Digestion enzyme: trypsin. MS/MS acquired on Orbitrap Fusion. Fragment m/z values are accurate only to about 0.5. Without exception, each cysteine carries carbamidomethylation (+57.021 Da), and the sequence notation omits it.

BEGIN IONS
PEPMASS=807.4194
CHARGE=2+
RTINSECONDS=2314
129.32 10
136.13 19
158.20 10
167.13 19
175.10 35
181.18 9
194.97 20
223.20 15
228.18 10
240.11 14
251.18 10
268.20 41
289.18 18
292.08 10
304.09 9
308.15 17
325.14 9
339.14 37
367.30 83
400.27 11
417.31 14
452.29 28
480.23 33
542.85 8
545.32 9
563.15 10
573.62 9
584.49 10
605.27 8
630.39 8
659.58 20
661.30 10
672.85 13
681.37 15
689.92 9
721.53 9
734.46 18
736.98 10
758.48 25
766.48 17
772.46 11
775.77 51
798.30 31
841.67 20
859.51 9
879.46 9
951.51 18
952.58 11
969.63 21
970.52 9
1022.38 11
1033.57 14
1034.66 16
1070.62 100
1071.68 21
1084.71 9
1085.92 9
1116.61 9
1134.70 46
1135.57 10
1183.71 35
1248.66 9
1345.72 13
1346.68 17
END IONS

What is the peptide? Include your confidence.
1. ATGHITQM(ox)VELIER (confidence 99%)

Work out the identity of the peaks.
y(1) at 175.10 | y(2) at 304.09 | y(3) at 417.31 | y(5) at 659.58 | y(6) at 758.48 | y(8) at 1033.57 | y(9) at 1134.70 | y(12) 2+ at 721.53 | b(4) at 367.30 | b(5) at 480.23 | b(10) at 1084.71 | y(1)-NH3 at 158.20 | y(3)-NH3 at 400.27 | y(9)-H2O at 1116.61 | a(5) at 452.29 | p-H2O 2+ at 798.30 | y(9) M+1 at 1135.57

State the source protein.
Cysteine--tRNA ligase (cysS, A0R558), residues 128 to 141.